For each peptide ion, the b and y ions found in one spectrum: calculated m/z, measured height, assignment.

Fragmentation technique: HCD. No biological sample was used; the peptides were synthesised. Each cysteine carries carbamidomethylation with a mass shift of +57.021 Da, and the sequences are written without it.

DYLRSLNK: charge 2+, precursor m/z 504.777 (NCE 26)
- 147.113 (int. 380) y1
- 261.156 (int. 150) y2
- 279.098 (int. 160) b2
- 365.732 (int. 80) y6²⁺
- 447.264 (int. 999) y7²⁺
- 461.272 (int. 80) y4
- 548.283 (int. 70) b4
- 617.373 (int. 100) y5
- 635.315 (int. 70) b5
- 730.457 (int. 170) y6
- 748.399 (int. 380) b6
- 862.442 (int. 529) b7

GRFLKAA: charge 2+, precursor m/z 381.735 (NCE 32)
- 161.092 (int. 490) y2
- 214.130 (int. 320) b2
- 289.187 (int. 70) y3
- 301.692 (int. 40) b5²⁺
- 337.211 (int. 799) b6²⁺
- 361.198 (int. 400) b3
- 474.282 (int. 819) b4
- 602.377 (int. 999) b5

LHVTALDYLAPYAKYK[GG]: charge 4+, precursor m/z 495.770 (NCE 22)
- 251.150 (int. 20) b2
- 261.156 (int. 20) y1
- 295.161 (int. 30) y6³⁺
- 318.197 (int. 30) b6²⁺
- 318.840 (int. 20) y7³⁺
- 350.219 (int. 30) b3
- 356.534 (int. 20) y8³⁺
- 375.711 (int. 70) b7²⁺
- 393.711 (int. 20) y5²⁺
- 410.889 (int. 90) y9³⁺
- 424.219 (int. 20) y2
- 442.237 (int. 999) y6²⁺
- 449.231 (int. 50) y10³⁺
- 451.266 (int. 20) b4
- 457.243 (int. 70) b8²⁺
- 477.756 (int. 559) y7²⁺
- 513.785 (int. 50) b9²⁺
- 522.303 (int. 220) b5
- 534.298 (int. 60) y8²⁺
- 549.303 (int. 20) b10²⁺
- 552.314 (int. 30) y3
- 615.830 (int. 50) y9²⁺
- 623.351 (int. 90) y4
- 635.388 (int. 120) b6
- 673.343 (int. 30) y10²⁺
- 750.414 (int. 360) b7
- 786.414 (int. 90) y5
- 883.467 (int. 190) y6
- 913.478 (int. 200) b8
- 954.504 (int. 50) y7
- 1026.562 (int. 10) b9

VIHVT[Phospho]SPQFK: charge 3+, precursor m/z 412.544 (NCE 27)
- 147.113 (int. 350) y1
- 213.160 (int. 100) b2
- 260.150 (int. 609) y4²⁺
- 294.181 (int. 420) y2
- 303.666 (int. 40) y5²⁺
- 350.219 (int. 999) b3
- 422.240 (int. 180) y3
- 449.287 (int. 130) b4
- 512.237 (int. 390) y8²⁺
- 519.293 (int. 989) y4
- 568.779 (int. 559) y9²⁺
- 606.325 (int. 190) y5
- 886.407 (int. 60) y7

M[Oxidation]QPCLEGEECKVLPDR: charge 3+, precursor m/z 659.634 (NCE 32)
- 175.119 (int. 270) y1
- 276.101 (int. 420) b2
- 290.146 (int. 20) y2
- 364.227 (int. 30) y6²⁺
- 373.154 (int. 10) b3
- 387.199 (int. 509) y3
- 444.242 (int. 70) y7²⁺
- 500.283 (int. 420) y4
- 508.763 (int. 30) y8²⁺
- 599.351 (int. 290) y5
- 601.795 (int. 150) y10²⁺
- 646.269 (int. 20) b5
- 666.317 (int. 150) y11²⁺
- 722.859 (int. 190) y12²⁺
- 727.446 (int. 100) y6
- 802.874 (int. 240) y13²⁺
- 851.400 (int. 999) y14²⁺
- 887.477 (int. 120) y7
- 1016.519 (int. 100) y8
- 1145.562 (int. 40) y9
- 1202.583 (int. 250) y10
- 1331.626 (int. 140) y11
- 1444.710 (int. 150) y12
- 1604.741 (int. 20) y13

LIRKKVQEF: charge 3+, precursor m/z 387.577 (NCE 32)
- 166.086 (int. 999) y1
- 227.175 (int. 60) b2
- 320.237 (int. 120) b5²⁺
- 369.771 (int. 110) b6²⁺
- 383.277 (int. 150) b3
- 433.800 (int. 200) b7²⁺
- 498.322 (int. 130) b8²⁺
- 511.371 (int. 210) b4
- 524.319 (int. 210) y8²⁺
- 639.466 (int. 180) b5
- 738.535 (int. 60) b6

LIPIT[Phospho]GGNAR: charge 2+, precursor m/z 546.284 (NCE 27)
- 227.175 (int. 40) b2
- 433.200 (int. 999) y8²⁺
- 474.242 (int. 40) y5
- 489.742 (int. 10) y9²⁺
- 655.256 (int. 30) y6
- 865.393 (int. 150) y8

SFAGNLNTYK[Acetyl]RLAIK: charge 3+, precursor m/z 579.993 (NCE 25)
- 235.108 (int. 120) b2
- 306.145 (int. 20) b3
- 574.843 (int. 30) y9²⁺
- 631.385 (int. 30) y10²⁺
- 688.406 (int. 30) y11²⁺
- 716.917 (int. 270) y12²⁺
- 752.436 (int. 999) y13²⁺
- 825.970 (int. 20) y14²⁺

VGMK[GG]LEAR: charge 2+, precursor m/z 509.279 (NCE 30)
- 157.097 (int. 160) b2
- 175.119 (int. 240) y1
- 246.156 (int. 549) y2
- 288.138 (int. 30) b3
- 365.714 (int. 290) y5²⁺
- 375.199 (int. 470) y3
- 431.234 (int. 729) y6²⁺
- 459.745 (int. 679) y7²⁺
- 488.283 (int. 999) y4
- 530.276 (int. 110) b4
- 643.360 (int. 60) b5
- 730.421 (int. 719) y5
- 772.402 (int. 80) b6
- 843.439 (int. 30) b7
- 861.461 (int. 400) y6
- 918.483 (int. 879) y7

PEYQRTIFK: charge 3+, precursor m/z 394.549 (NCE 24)
- 147.113 (int. 260) y1
- 227.103 (int. 210) b2
- 294.181 (int. 180) y2
- 337.666 (int. 30) b5²⁺
- 388.190 (int. 300) b6²⁺
- 390.166 (int. 20) b3
- 396.740 (int. 60) y6²⁺
- 407.265 (int. 20) y3
- 444.732 (int. 260) b7²⁺
- 478.272 (int. 959) y7²⁺
- 508.313 (int. 20) y4
- 518.267 (int. 90) b8²⁺
- 542.793 (int. 999) y8²⁺
- 664.414 (int. 20) y5
- 674.326 (int. 10) b5
- 775.373 (int. 60) b6
- 792.473 (int. 40) y6
- 888.457 (int. 100) b7